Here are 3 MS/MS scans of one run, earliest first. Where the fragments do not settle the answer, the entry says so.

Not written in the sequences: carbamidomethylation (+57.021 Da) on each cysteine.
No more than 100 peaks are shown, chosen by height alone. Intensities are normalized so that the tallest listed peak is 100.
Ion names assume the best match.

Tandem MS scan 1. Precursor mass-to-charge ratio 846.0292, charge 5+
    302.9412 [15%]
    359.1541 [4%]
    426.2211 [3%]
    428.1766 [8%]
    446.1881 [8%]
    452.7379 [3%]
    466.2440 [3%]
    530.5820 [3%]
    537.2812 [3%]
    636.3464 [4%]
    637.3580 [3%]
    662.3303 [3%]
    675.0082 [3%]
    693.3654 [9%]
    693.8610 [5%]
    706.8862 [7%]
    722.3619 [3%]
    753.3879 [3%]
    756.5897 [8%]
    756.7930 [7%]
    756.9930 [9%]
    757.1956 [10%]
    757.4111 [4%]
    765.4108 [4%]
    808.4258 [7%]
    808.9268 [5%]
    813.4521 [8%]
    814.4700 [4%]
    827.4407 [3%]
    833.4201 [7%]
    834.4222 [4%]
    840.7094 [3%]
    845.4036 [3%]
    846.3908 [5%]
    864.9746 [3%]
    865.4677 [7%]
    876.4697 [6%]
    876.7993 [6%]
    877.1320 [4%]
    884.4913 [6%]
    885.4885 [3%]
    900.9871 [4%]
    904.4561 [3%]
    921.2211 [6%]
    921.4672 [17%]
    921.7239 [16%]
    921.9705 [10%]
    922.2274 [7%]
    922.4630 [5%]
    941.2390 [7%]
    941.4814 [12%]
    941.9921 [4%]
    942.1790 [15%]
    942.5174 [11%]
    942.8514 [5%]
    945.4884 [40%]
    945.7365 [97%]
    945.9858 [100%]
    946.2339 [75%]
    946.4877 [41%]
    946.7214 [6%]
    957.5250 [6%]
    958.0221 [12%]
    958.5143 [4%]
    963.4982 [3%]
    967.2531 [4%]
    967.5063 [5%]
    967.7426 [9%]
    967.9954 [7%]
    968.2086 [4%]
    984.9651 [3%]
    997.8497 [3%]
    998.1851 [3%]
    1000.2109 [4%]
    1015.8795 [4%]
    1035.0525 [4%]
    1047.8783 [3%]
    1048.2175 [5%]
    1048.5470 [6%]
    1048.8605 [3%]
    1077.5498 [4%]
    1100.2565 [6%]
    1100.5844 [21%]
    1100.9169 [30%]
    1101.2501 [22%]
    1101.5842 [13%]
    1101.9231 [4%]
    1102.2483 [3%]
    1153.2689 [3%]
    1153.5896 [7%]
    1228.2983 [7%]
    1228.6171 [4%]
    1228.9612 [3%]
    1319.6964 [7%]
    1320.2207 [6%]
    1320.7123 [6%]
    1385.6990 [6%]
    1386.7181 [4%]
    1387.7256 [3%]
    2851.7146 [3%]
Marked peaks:
426.2211  y3
466.2440  b5-H2O
636.3464  y5
765.4108  y6
876.4697  y7-NH3
904.4561  b9
Peptide call: INAANYASVKTPALIVYGDQDPMGQTSFEHLKQ(+0.98)LPNHR with an M+1 precursor
Confidence: 40%
Runners-up: LPNTYPNSSSPGPGGLGGSVHYATM(+15.99)ARSAVRPASLNLNRSR (prob. 20%); another sequence or form (prob. 40%)
Observed mass: 4225.110 Da (M+1 peak)

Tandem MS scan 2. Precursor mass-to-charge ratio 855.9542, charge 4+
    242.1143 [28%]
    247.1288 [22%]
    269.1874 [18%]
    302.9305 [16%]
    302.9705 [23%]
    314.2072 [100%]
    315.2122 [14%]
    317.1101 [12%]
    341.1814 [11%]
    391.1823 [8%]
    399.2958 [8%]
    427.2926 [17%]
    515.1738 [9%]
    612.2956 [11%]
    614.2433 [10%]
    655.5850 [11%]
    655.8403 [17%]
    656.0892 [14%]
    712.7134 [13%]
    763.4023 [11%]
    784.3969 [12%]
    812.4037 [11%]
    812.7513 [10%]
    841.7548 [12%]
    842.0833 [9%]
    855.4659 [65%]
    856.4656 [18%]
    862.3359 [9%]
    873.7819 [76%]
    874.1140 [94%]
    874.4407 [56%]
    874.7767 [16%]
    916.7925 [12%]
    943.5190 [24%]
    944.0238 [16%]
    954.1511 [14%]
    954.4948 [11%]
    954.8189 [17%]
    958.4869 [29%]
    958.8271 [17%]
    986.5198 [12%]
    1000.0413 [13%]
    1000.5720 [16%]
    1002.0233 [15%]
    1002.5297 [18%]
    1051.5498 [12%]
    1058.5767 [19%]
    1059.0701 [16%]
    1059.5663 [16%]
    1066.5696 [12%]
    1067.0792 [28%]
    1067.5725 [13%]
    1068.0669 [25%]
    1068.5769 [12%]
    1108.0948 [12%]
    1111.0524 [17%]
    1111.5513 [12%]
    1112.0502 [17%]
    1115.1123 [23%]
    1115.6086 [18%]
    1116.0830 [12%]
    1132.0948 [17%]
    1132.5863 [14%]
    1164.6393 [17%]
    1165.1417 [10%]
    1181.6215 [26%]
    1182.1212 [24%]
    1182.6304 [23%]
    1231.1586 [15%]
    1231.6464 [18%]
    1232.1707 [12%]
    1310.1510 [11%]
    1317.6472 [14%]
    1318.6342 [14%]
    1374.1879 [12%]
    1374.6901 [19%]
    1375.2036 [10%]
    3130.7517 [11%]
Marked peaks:
247.1288  y2
314.2072  b3
315.2122  b3 iso1
317.1101  internal-GSGD
399.2958  a4
427.2926  b4
812.4037  b9-H2O
954.1511  b27 3+
1058.5767  b30 3+
1066.5696  y19 2+
1067.0792  y19 2+ iso1
1067.5725  y19 2+ iso2
1068.0669  y19 2+ iso3
1181.6215  y21 2+
1182.1212  y21 2+ iso1
1182.6304  y21 2+ iso2
1231.1586  y22 2+
Peptide call: SILLGSGDSEVTEPDHPVLASIKKEQETVLLD with an M+1 precursor
Confidence: 60%
Runners-up: another sequence or form (prob. 40%)
Observed mass: 3419.788 Da (M+1 peak)

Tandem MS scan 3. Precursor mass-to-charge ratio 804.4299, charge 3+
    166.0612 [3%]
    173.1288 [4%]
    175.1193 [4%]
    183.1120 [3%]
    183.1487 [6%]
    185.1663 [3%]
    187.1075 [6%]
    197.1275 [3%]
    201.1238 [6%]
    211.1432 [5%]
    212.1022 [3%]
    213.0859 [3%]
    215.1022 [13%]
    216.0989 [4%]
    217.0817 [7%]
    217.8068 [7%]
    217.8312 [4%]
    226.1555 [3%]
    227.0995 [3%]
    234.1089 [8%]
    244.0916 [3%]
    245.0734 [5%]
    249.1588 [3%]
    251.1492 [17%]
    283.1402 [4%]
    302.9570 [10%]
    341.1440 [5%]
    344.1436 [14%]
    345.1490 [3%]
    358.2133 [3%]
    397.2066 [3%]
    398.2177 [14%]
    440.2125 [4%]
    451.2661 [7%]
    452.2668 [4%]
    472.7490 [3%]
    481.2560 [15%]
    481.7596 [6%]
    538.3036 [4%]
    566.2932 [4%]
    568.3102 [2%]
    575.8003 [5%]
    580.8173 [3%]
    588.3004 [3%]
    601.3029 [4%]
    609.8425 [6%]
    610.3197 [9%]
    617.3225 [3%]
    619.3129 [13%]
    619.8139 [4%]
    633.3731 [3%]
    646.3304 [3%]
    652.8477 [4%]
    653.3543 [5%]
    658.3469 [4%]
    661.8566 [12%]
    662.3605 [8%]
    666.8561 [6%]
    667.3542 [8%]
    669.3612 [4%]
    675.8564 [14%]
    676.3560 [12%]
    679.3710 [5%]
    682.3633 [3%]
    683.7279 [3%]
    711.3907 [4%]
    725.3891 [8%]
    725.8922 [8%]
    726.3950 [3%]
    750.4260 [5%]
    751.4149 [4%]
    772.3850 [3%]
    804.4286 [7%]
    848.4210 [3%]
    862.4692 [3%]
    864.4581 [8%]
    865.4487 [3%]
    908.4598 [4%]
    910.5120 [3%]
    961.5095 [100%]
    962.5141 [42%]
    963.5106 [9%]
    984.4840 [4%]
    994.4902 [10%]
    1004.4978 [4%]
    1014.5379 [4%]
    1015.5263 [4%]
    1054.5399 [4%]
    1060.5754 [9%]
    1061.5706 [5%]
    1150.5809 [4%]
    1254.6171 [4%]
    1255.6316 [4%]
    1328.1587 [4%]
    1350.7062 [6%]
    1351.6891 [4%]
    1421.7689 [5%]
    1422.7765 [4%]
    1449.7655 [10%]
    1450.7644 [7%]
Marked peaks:
173.1288  internal-SL-CO
175.1193  y1
183.1120  internal-SL-H2O
197.1275  internal-VP
201.1238  internal-SL
212.1022  internal-PN
217.0817  internal-ES
283.1402  internal-PNA
451.2661  y3
452.2668  y3 iso1
472.7490  y8-NH3 2+
481.2560  y8 2+
481.7596  y8 2+ iso1
566.2932  y4
575.8003  b9 2+
619.3129  b10 2+
619.8139  b10 2+ iso1
666.8561  b11-H2O 2+
667.3542  b11-H2O 2+ iso1
675.8564  b11 2+
676.3560  b11 2+ iso1
679.3710  y5
682.3633  b5
725.3891  b12 2+
725.8922  b12 2+ iso1
726.3950  b12 2+ iso2
864.4581  y7
908.4598  b7
961.5095  y8
962.5141  y8 iso1
963.5106  y8 iso2
1060.5754  y9
1061.5706  y9 iso1
1150.5809  b9
1350.7062  b11
1421.7689  a12
1422.7765  a12 iso1
1449.7655  b12
1450.7644  b12 iso1
Peptide call: YSKRFPELESLVPNALDYIR with an M+1 precursor
Confidence: 99%
Observed mass: 2410.268 Da (M+1 peak) | Order not fixed by the main ion series: Y1-F5, P6-E7, L8-E9, N14-A15, Y18-I19

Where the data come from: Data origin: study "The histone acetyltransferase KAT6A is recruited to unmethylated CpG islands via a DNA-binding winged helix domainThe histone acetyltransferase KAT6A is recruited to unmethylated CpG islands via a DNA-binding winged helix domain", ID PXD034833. The sample was sourced from Homo sapiens. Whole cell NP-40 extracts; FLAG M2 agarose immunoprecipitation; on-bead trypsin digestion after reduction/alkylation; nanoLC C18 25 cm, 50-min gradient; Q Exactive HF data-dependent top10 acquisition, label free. Conditions of this sample: strain: HEK293; material: cells; extract: FLAG immunoprecipitation. Digest: trypsin. Fragment spectra were generated by HCD and measured on Q Exactive HF.